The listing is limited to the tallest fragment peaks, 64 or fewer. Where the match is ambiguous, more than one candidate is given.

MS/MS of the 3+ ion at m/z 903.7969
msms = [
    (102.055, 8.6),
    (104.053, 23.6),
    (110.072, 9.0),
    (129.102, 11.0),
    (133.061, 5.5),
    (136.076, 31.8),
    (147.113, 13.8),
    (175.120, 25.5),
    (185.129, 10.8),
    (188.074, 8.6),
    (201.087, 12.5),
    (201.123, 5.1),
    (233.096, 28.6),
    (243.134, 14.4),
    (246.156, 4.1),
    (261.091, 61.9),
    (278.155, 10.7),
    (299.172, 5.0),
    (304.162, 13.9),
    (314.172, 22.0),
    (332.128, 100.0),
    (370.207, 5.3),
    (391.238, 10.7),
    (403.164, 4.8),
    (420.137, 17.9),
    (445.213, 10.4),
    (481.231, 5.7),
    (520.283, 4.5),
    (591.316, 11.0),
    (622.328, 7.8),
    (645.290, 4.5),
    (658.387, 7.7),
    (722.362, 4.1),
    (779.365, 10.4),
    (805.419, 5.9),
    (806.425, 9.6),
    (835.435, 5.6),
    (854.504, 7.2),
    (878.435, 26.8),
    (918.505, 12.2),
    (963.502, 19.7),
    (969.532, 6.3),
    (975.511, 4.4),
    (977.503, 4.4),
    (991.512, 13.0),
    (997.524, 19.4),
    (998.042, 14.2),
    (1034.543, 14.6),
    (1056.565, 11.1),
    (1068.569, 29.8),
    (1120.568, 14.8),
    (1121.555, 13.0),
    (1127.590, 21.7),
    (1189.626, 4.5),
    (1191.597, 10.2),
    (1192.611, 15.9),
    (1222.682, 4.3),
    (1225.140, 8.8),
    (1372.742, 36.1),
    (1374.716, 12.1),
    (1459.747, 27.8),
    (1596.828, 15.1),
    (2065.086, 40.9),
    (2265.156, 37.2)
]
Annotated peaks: 147.11 y1 +K; 278.16 y2 +M; 391.24 y3 +L; 520.28 y4 +E; 591.32 y5 +A; 722.36 y6 +M; 835.44 y7 +L; 963.50 y9 +GA; 1372.74 y13; 1459.75 y14 +S; 1596.83 y15 +H; 997.52 y20^2+; 2065.09 y21 +A; 1068.57 y22^2+ +A; 2265.16 y23 +E; 1189.63 y24^2+ +L; 1225.14 y25^2+ +A; 261.09 b2 +ME; 332.13 b3 +A; 445.21 b4 +L; 645.29 b6 +EA; 129.10 y1-18; 233.10 a2; 185.13 internal-AL; 201.09 internal-EA; 243.13 internal-LE; 299.17 internal-QLG; 314.17 internal-EAL; 370.21 internal-AQLG; 102.06 immonium E; 104.05 immonium M; 110.07 immonium H
Proposed peptides:
* MEALEAAGAVVAHSPAQLGALMAELMK (prob. 99%)
Mass error: -0.4 ppm; Intensity explained: 63%; Cleavages seen: 17 of 26; Precursor neutral mass: 2708.369 Da; Residues the ladder does not order: M1-E2, G8-A12, P15-L18, G19-A20

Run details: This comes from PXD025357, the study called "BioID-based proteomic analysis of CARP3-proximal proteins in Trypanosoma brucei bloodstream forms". The sample under study is from Trypanosoma brucei. Recorded for this sample: material: cells; time: bloodstream form. The digest was prepared with trypsin. The instrument used was Q Exactive. Processing: isotope clusters collapsed and converted to charge 1; other peaks left as measured.